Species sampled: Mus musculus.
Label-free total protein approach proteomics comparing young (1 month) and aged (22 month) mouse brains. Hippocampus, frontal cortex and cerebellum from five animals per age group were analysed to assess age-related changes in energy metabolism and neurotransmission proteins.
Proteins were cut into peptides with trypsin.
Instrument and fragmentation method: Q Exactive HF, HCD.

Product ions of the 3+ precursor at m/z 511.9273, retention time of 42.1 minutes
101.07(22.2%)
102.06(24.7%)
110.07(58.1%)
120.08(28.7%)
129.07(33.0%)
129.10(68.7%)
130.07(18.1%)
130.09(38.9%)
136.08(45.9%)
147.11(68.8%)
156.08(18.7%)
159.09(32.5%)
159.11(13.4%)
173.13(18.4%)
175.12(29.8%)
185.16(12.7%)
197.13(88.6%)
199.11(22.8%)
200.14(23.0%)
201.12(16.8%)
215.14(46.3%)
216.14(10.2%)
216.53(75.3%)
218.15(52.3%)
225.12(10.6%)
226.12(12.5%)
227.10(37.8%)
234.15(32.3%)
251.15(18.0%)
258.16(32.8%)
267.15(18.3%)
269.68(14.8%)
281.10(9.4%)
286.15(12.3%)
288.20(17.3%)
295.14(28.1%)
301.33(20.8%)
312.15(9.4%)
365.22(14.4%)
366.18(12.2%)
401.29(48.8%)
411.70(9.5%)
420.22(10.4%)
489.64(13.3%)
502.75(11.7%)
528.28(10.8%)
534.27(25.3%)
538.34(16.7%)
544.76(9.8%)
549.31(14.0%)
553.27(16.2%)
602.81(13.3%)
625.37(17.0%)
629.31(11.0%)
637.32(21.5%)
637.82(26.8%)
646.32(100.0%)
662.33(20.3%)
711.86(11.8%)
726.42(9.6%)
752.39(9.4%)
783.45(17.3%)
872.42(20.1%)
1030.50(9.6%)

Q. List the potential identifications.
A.
1) EISVRANTENWSK: 99%

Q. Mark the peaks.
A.
| m/z | ion |
|---|---|
| 646.32 | y11++ |
| 147.11 | y1 |
| 129.10 | y1-H2O |
| 215.14 | a2 |
| 130.09 | y1-NH3 |
| 159.09 | W immonium |
| 234.15 | y2 |
| 637.82 | y11-NH3++ |
| 534.27 | y4 |
| 102.06 | a1 |
| 637.32 | y11-H2O++ |
| 553.27 | y9++ |
| 602.81 | y10++ |
| 225.12 | b2-H2O |
| 420.22 | y3 |
| 216.14 | y2-H2O |
| 544.76 | y9-NH3++ |
| 312.15 | b3-H2O |

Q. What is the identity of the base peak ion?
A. The m/z 646.32 peak is y11++, meaning the last 11 residues (SVRANTENWSK), charge 2+.